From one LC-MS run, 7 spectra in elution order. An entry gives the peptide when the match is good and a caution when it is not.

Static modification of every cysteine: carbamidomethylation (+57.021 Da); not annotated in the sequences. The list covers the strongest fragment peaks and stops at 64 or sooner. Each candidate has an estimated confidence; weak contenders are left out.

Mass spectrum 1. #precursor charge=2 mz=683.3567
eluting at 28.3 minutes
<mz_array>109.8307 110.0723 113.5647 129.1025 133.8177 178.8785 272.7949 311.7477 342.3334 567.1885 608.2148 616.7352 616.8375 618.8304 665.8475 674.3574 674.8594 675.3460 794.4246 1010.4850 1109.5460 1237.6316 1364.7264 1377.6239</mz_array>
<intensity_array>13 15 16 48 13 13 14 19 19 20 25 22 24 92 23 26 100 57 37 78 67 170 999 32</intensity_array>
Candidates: {"KQVTDYREQAK": "70%"}
Fragment matches: 129.1025 is y1-H2O+, 674.3574 is precursor-H2O++, 674.8594 is precursor-NH3++, 794.4246 is y6+, 1010.4850 is y8+, 1109.5460 is y9+, 1237.6316 is y10+

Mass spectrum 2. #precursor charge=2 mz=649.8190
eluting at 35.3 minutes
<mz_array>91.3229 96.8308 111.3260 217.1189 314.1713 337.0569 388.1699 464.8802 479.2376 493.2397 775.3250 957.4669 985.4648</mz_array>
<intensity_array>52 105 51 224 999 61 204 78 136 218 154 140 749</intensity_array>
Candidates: unknown

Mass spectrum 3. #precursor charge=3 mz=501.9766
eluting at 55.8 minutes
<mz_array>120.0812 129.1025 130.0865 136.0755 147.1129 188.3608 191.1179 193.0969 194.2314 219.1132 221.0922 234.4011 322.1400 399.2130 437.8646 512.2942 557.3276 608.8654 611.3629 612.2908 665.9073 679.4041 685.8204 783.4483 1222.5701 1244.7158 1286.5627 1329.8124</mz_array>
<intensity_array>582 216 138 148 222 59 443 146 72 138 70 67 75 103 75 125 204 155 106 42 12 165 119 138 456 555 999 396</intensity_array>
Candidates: none found

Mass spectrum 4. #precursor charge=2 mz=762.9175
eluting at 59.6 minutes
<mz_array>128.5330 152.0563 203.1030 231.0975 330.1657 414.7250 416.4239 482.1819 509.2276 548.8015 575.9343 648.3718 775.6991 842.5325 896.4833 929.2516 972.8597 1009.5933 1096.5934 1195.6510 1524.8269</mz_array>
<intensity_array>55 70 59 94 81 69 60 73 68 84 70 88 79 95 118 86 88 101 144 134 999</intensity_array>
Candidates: {"LESVAGPSRMKPPR": "40%"}
Fragment matches: 330.1657 is b3+, 548.8015 is y10++, 1096.5934 is y10+, 1195.6510 is y11+, 1524.8269 is precursor+

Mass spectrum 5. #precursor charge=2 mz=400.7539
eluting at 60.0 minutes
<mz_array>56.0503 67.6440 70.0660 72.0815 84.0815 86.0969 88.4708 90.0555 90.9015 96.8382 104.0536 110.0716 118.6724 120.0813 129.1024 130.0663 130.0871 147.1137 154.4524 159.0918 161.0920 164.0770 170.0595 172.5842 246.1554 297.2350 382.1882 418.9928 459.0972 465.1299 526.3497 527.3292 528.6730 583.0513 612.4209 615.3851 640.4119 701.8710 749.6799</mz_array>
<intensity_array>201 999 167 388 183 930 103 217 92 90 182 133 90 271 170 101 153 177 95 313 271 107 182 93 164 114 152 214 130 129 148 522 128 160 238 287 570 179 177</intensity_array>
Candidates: {"VRASLLAA": "50%"}
Fragment matches: 72.0815 is immonium V, 86.0969 is immonium L/I, 90.0555 is y1+, 161.0920 is y2+, 527.3292 is b5+, 612.4209 is a6+, 640.4119 is b6+

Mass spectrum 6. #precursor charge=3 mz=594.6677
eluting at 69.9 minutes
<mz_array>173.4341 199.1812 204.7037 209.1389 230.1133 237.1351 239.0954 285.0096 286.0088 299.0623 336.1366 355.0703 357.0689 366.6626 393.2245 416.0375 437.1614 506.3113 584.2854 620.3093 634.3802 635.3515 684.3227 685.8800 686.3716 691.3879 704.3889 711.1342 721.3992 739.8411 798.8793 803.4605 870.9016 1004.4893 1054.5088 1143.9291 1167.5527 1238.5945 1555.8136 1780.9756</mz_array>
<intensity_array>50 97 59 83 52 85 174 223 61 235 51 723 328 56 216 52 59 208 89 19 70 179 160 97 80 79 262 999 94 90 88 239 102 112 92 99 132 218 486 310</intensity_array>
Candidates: {"LLNATPNGVIRNSDVAK": "80%"}
Fragment matches: 199.1812 is a2+, 635.3515 is y12++, 685.8800 is y13++, 721.3992 is y14++, 1555.8136 is y15+
Another precursor seems to contribute: HVGVLQGSTQEAYANDNWRTK, charge 4, m/z 594.30; its peaks: 237.1351 is b2+, 393.2245 is b4+, 506.3113 is b5+, 691.3879 is b7+, 704.3889 is y5+, 1004.4893 is y8+, 1167.5527 is y9+, 1238.5945 is y10+

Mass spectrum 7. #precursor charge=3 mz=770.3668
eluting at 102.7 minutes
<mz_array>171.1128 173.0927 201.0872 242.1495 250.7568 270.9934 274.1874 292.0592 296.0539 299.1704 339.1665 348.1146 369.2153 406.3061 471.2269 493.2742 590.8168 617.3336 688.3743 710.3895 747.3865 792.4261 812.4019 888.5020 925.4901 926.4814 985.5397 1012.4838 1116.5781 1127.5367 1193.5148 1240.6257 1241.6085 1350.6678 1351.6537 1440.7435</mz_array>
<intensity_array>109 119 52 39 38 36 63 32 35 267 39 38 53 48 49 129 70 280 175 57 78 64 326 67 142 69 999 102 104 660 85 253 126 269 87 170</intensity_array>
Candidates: no peptide assigned

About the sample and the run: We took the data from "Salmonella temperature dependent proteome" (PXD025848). The material is from Salmonella enterica subsp. enterica serovar Typhimurium str. 14028S. Experimental condition: strain: 14028s (NCTC 12023); genotype: wild type; material: whole cell lysate; treatment: growth temperature 20 °C; medium: LB medium. Proteins were digested with trypsin. Spectra from Q Exactive.